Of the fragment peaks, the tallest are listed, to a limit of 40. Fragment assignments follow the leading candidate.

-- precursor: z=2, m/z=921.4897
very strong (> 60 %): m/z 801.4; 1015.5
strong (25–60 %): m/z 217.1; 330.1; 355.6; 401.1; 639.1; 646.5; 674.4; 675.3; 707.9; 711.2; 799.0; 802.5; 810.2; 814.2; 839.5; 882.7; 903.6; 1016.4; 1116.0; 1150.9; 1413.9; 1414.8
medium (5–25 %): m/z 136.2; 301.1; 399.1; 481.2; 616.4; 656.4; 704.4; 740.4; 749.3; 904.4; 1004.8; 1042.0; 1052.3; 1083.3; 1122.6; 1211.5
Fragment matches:
704.4 → y6
801.4 → y7 +P
1015.5 → y9 +TL
1413.9 → y13
217.1 → b2 +SE
330.1 → b3 +L
1211.5 → y11-NH3
711.2 → b7-NH3
401.1 → a4
802.5 → y7+i
1016.4 → y9+i
1414.8 → y13+i
Top candidate: SELVANNVTLPSGEQRK
Probability correct: 90%
Calculated mass: 1840.9643 Da
Mass error: +0.3 ppm

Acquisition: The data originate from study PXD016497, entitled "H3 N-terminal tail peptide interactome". Sample species: Xenopus laevis. Experimental condition: material: egg extract; extract: biotinylated H3.3 N-terminal tail peptide pull-down, streptavidin beads. Proteolysis was carried out with trypsin. Run on Orbitrap Fusion, fragmented with HCD. Fragment m/z values are accurate only to about 0.5.